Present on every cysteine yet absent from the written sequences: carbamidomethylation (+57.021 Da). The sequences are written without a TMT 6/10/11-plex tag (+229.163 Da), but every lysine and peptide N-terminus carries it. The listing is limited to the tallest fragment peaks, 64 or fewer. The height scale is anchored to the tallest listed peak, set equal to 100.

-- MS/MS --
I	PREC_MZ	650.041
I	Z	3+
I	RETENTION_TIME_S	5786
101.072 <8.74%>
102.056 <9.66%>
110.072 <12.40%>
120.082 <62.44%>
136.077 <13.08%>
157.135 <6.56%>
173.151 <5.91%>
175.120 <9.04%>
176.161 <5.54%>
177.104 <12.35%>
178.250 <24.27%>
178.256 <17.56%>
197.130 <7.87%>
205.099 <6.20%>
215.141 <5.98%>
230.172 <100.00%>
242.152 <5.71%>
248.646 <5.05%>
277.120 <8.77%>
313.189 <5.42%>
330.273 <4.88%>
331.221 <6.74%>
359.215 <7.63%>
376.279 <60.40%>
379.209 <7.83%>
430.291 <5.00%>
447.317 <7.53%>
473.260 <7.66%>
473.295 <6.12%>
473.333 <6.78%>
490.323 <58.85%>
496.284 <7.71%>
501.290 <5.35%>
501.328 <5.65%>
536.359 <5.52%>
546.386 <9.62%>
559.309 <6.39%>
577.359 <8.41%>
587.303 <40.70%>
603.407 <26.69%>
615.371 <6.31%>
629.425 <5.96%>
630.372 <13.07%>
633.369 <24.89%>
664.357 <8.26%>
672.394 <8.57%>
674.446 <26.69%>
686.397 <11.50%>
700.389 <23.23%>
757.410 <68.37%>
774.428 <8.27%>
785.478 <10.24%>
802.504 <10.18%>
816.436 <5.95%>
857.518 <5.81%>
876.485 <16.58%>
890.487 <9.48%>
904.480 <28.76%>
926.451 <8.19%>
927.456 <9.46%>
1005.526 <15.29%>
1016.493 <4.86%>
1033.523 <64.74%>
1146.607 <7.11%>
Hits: {"ENNLGFEIQAINK": "99%"}
Chemical formula: C81[13C]8H144N20[15N]2O26; Backbone bonds with an ion: 12 of 12; Protein's organism: Desulfitobacterium hafniense; Measured neutral mass: 1947.101 Da
Annotation:
Imm-Q 101.072
Imm-E 102.056
Imm-F 120.082
int. GF-CO 177.104
int. GF 205.099
cleaved tag 230.172
int. IQ 242.152
int. FE 277.120
int. IQA 313.189
a1 331.221
b1 359.215
y1 376.279
b2 473.260
y2-NH3 473.295
y2 490.323
a3 559.309
b3 587.303
y3 603.407
a4 672.394
y4 674.446
b4 700.389
b5 757.410
y5-NH3 785.478
y5 802.504
a6 876.485
b6 904.480
a7 1005.526
b7-NH3 1016.493
b7 1033.523
b8 1146.607

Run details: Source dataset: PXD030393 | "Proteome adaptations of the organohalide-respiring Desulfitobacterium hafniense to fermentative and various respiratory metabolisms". Source species: Desulfitobacterium hafniense DCB-2. Recorded for this sample: strain: DCB-2; material: cells; extract: OFF-Gel peptide fraction; fraction: 02. The proteins underwent trypsin digestion. Run on Orbitrap Fusion Lumos, fragmented with HCD.